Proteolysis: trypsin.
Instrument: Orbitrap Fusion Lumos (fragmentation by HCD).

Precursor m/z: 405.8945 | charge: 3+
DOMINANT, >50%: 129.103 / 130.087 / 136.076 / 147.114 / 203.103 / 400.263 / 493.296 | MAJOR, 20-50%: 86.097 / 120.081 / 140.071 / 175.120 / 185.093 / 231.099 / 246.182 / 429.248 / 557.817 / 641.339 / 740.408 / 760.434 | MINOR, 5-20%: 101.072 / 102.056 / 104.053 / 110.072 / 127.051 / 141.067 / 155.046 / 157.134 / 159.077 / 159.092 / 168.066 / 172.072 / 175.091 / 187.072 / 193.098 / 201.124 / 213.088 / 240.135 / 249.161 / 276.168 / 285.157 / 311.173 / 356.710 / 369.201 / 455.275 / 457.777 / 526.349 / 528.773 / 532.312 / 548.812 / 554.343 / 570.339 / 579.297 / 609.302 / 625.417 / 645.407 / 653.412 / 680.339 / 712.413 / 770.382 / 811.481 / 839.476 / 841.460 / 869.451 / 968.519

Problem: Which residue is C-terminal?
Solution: That is lysine (K).

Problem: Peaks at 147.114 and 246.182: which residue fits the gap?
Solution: Spacing 99.068 -> valine (V), residue mass 99.068.

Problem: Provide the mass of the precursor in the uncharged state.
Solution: Evaluating 3 × (m/z − 1.00728) gives 1214.662 Da.

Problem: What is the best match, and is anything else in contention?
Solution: TEADLRGQVVK
Match probability: 0.99

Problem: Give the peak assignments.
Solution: {"86.097": "imm. L/I", "101.072": "imm. Q", "102.056": "imm. E", "129.103": "y(1)-H2O", "130.087": "y(1)-NH3", "147.114": "y(1)", "203.103": "a(2)", "213.088": "b(2)-H2O", "231.099": "b(2)", "246.182": "y(2)", "285.157": "int. GQV", "400.263": "y(7)^2+", "455.275": "int. LRGQ", "457.777": "y(8)^2+", "493.296": "y(9)^2+", "548.812": "y(10)-H2O^2+", "557.817": "y(10)^2+"}